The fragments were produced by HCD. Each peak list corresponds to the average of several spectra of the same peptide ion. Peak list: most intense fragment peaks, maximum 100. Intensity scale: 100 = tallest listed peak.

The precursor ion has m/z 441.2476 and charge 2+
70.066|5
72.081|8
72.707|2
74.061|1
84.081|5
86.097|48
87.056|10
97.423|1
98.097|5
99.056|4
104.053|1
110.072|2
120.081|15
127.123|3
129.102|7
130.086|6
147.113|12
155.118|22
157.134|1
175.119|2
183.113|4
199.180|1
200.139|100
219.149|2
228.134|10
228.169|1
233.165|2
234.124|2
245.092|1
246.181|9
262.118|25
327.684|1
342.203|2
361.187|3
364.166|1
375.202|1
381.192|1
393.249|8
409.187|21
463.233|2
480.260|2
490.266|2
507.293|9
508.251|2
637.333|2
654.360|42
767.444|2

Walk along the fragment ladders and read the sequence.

Precursor m/z 441.2476 at 2+ works out to 880.481 Da neutral mass.

y ladder, starting at 19.018 for water plus a proton, read from the C-terminus:
y1 147.113: +128.095 = K
y2 246.181: +99.068 = V
y3 393.249: +147.068 = F
y4 507.293: +114.044 = N
y5 654.360: +147.067 = F
y6 767.444: +113.084 = L/I
Step from the final y ion to the whole peptide (MH+): 114.04 = maybe N, or G + G

We read the b series from the N-terminus, starting from a proton (1.007):
b2 228.134: +227.127 = a gap, perhaps A + R, or L/I + N, or Q + V
b3 375.202: +147.068 = F

So far the sequence reads [114.04 Da]LFNFVK, with masses in place of the unread parts. L is written for L/I.

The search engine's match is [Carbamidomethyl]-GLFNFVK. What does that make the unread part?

The gap of 114.04 is [Carbamidomethyl]-G, calculated 114.043.
Total: 880.481 Da calculated, 880.481 Da from the precursor.

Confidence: 0.99
Fragment assignments:
200.139: a2
86.097: imm(L/I)
654.360: y5
262.118: internal-FN
409.187: internal-FNF
120.081: imm(F)
147.113: y1
228.134: b2
87.056: a1
507.293: y4
246.181: y2
393.249: y3
72.081: imm(V)
129.102: y1-18
130.086: y1-17
84.081: imm(K-17)
361.187: internal-NFV
234.124: internal-FN-28
490.266: y4-17
508.251: internal-FNFV
767.444: y6
637.333: y5-17
375.202: b3
327.684: y5^2
228.169: y2-18